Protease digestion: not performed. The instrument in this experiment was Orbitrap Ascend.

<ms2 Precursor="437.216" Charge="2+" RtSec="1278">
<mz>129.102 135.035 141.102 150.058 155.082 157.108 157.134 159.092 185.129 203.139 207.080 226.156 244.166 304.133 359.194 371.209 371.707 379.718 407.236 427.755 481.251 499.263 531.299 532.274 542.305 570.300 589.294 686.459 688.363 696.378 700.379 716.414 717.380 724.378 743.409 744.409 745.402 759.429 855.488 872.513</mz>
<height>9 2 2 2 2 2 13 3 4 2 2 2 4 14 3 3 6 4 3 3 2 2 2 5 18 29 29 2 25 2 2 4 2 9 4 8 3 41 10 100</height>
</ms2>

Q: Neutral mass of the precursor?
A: Result 872.417 Da; calc: (m/z − 1.00728) × 2.

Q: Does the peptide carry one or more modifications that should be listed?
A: Negative.

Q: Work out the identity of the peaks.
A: 150.06 y1; 207.08 y2; 304.13 y3; 481.25 b5-H2O; 499.26 b5; 542.31 a6; 570.30 b6; 696.38 a8; 724.38 b8

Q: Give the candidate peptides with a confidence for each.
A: RPASSAPGM
Chance of being right: 99%

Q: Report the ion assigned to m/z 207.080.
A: m/z 207.080 is y2: the last 2 residues (GM), charge 1+.

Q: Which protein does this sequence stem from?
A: Osteoclast-associated immunoglobulin-like receptor (OSCAR, Q8IYS5), residues 225 to 233.